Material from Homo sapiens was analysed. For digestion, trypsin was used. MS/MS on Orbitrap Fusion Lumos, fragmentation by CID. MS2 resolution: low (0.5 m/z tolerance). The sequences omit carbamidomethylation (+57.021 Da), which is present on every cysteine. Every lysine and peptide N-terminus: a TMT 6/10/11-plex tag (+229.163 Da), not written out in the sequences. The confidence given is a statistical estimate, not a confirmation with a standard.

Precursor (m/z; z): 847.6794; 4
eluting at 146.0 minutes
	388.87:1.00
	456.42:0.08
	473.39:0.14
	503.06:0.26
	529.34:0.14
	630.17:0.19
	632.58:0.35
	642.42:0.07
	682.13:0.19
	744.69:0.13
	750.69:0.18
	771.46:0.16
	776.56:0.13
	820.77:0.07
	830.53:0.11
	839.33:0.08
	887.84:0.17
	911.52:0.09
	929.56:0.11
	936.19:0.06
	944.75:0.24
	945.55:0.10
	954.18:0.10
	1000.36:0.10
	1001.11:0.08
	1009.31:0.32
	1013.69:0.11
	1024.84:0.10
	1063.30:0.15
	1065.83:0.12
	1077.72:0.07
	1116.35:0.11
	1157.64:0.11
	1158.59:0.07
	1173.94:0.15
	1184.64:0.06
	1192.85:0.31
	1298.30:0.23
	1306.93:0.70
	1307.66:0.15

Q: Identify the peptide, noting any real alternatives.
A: SPDLEASLDTLENNCHVGSDIDFRPK - 99%

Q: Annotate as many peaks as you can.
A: {"388.87": "y4²⁺", "456.42": "y2-NH3", "473.39": "y2", "503.06": "y6²⁺", "529.34": "b3", "630.17": "y14³⁺ or b10²⁺", "632.58": "y9²⁺", "642.42": "b4", "682.13": "y10²⁺", "744.69": "y17³⁺", "750.69": "y11²⁺", "771.46": "b5", "776.56": "y4", "820.77": "y19³⁺", "830.53": "y12²⁺", "887.84": "y13²⁺", "911.52": "b7-H2O", "929.56": "b7", "944.75": "y14²⁺", "954.18": "y23³⁺", "1009.31": "y15²⁺", "1013.69": "b16²⁺", "1024.84": "y25³⁺", "1063.30": "b17²⁺", "1065.83": "y16²⁺", "1116.35": "y17²⁺", "1157.64": "b9", "1158.59": "b9 isotope", "1173.94": "y18²⁺", "1192.85": "b20²⁺", "1306.93": "b22²⁺"}

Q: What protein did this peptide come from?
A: Chromatin assembly factor 1 subunit A (CHAF1A, Q13111), residues 65 to 90.

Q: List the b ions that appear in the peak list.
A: b3, b4, b5, b7, b9, b16, b17, b20 and b22.